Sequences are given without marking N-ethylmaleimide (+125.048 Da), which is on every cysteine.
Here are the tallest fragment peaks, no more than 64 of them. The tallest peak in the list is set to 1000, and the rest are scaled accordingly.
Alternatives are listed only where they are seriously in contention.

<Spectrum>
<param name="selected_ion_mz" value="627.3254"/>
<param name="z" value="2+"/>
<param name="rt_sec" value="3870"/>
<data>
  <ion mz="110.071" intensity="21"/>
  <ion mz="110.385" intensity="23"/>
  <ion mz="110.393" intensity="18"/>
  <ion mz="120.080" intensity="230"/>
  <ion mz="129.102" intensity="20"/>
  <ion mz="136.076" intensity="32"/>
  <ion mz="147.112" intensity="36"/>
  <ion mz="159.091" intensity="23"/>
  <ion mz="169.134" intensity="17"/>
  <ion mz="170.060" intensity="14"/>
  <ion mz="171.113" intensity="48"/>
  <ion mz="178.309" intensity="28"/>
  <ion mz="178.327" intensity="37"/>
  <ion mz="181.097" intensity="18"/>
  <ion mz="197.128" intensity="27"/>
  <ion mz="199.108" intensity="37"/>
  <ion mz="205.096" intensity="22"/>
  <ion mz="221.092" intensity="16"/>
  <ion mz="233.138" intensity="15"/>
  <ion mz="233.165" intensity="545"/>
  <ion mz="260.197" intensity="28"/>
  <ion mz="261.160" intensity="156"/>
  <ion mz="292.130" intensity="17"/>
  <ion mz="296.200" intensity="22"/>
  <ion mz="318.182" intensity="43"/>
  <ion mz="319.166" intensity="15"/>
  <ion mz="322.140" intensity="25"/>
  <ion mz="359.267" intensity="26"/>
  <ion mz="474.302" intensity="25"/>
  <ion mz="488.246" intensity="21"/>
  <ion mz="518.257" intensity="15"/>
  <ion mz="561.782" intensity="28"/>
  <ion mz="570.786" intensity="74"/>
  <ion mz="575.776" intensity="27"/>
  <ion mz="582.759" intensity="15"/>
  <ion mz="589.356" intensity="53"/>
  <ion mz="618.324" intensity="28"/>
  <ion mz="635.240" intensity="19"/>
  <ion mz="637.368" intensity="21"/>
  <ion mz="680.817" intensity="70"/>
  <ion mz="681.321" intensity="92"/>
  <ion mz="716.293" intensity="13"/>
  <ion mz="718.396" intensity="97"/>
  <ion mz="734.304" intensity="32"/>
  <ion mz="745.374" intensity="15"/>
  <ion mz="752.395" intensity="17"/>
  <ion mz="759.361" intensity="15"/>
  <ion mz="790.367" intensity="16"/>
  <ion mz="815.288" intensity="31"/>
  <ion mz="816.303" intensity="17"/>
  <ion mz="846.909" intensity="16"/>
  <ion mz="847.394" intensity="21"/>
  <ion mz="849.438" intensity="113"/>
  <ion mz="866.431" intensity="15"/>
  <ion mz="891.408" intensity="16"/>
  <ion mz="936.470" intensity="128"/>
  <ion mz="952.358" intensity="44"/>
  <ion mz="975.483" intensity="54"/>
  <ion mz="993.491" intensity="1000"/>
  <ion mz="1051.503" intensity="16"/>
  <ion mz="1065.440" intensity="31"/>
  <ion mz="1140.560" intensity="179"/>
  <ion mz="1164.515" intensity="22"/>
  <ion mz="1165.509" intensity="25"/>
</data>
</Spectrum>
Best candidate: LFGSMETEVLK (99%)
Modifications: none | Chemical formula: C56H92N12O18S | Theoretical neutral mass: 1252.6373 Da | Bonds covered: 9 of 10 | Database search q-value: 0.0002 | From protein: Adenylate cyclase (FGENESH: predicted gene_3.471, A0A0K3C8T6) | Residues: 467-477 | Protein's organism: Rhodotorula toruloides | Order not fixed by the main ion series: T7-E8
Explained peaks: 120.080 (imm(F)); 129.102 (y1-H2O); 147.112 (y1); 205.096 (int. FG); 233.165 (a2); 260.197 (y2); 261.160 (b2); 292.130 (int. FGS); 318.182 (b3); 359.267 (y3); 488.246 (y9-H2O^2); 561.782 (y10-H2O^2); 570.786 (y10^2); 589.356 (y5); 618.324 (parent-H2O^2); 718.396 (y6); 849.438 (y7); 936.470 (y8); 975.483 (y9-H2O); 993.491 (y9); 1140.560 (y10)
Probable co-eluting peptide: WLDEHFNANDYSIVR (3+), giving 474.302 (y4); 637.368 (y5); 752.395 (y6); 866.431 (y7)

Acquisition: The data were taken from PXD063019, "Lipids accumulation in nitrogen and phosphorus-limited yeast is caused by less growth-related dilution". The study covers Yarrowia lipolytica and Rhodotorula toruloides. The sample: strain: IFO0880; material: cells; method: label-free data-dependent acquisition, Orbitrap Fusion Lumos. The peptides come from proteins digested with trypsin. Fragmentation mode: HCD.